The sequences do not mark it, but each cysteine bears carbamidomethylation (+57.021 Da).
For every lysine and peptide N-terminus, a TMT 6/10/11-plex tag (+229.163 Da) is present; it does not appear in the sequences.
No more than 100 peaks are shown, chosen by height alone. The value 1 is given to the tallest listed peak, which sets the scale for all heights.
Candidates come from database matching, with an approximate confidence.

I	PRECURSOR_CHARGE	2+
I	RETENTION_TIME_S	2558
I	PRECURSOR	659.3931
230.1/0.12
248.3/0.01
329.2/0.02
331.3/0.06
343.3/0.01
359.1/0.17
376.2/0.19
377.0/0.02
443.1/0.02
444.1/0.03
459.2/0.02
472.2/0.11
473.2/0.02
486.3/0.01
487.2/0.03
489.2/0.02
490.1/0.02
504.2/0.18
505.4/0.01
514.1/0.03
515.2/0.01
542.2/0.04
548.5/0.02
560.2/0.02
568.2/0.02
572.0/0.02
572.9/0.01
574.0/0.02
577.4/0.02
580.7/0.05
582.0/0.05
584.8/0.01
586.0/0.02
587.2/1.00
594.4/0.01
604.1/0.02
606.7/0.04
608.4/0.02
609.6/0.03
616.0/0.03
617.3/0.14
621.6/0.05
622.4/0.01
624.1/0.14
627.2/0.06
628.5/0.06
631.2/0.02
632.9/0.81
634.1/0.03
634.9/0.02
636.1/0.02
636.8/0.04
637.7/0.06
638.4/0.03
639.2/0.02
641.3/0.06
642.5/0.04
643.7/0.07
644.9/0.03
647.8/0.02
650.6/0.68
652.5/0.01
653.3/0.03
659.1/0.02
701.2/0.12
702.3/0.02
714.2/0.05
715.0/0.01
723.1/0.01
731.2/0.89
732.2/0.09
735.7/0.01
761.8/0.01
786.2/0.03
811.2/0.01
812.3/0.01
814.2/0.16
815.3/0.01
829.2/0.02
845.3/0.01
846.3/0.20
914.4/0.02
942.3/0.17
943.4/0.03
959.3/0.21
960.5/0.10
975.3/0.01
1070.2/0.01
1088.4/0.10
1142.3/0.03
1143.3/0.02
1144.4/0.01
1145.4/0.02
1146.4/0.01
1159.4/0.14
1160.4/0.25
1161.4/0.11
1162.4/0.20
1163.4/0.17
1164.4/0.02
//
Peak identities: 376.2 is y1 +K, 504.2 is y2 +Q, 617.3 is y3 +L, 731.2 is y4 +N, 846.3 is y5 +D, 359.1 is b1 +E, 472.2 is b2 +L, 587.2 is b3 +D, 701.2 is b4 +N, 814.2 is b5 +L, 942.3 is b6 +Q, 487.2 is y2-NH3, 444.1 is a2, 650.6 is precursor-H2O 2+, 377.0 is y1 isotope, 473.2 is b2 isotope, 505.4 is y2 isotope, 702.3 is b4 isotope, 732.2 is y4 isotope, 815.3 is b5 isotope, 943.4 is b6 isotope
Putative peptide: ELDNLQK (prob. 98%)
PTMs: only the fixed ones
Elemental formula: C52[13C]8H102N12[15N]2O18
Calculated monoisotopic mass: 1316.7706 Da
Mass error: +0.8 ppm
Intensity explained: 51%
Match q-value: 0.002
Protein match: Leucine-rich repeat-containing protein 40 (Lrrc40, Q9CRC8)
Location: 126-132
Protein's organism: Mus musculus
Order taken from the database: none

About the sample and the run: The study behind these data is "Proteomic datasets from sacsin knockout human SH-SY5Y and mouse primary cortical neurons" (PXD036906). Taxon: Mus musculus. The proteins underwent trypsin digestion. MS2 fragmentation method: CID. Fragment tolerance: 0.5 m/z.